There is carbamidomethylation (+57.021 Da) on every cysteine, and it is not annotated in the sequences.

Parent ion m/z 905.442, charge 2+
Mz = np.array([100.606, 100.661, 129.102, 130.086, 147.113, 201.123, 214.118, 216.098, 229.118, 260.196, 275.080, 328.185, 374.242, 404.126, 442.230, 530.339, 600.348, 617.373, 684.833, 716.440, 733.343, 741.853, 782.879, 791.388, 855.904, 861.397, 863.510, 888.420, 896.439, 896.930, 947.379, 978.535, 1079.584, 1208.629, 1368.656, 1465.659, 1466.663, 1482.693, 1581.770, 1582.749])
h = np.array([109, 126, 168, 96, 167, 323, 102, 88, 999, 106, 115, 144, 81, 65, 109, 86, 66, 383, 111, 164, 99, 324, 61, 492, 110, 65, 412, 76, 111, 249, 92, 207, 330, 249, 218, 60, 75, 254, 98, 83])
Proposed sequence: VEVNCETDFVSRNLK
Confidence: 99%
PTMs: only the fixed ones | Molecular formula: C76H124N22O27S | Monoisotopic mass: 1808.8727 Da | Backbone bonds with an ion: 14 of 14 | Species: Homo sapiens | Cleavage: one end was not made by the enzyme | Residues the ladder does not order: none
Assigned peaks: y1-H2O+ = 129.102, y1-NH3+ = 130.086, y1+ = 147.113, a2+ = 201.123, internal-VN = 214.118, b2+ = 229.118, y2+ = 260.196, internal-NC = 275.080, b3+ = 328.185, y3+ = 374.242, internal-NCE = 404.126, b4+ = 442.230, y4+ = 530.339, y5-NH3+ = 600.348, y5+ = 617.373, y11++ = 684.833, y6+ = 716.440, y12-NH3++ = 733.343, y12++ = 741.853, y13-NH3++ = 782.879, y13++ = 791.388, y14++ = 855.904, y7+ = 863.510, prec-H2O++ = 896.439, prec-NH3++ = 896.930, b8+ = 947.379, y8+ = 978.535, y9+ = 1079.584, y10+ = 1208.629, y11+ = 1368.656, y12-NH3+ = 1465.659, y12-NH3+ iso1 = 1466.663, y12+ = 1482.693, y13+ = 1581.770

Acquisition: Sample: Homo sapiens. Sample conditions: material: brain; extract: sarkosyl-insoluble fraction; method: label-free LC-MS/MS, Q Exactive Plus. Proteolysis: trypsin. The method of fragmentation was HCD.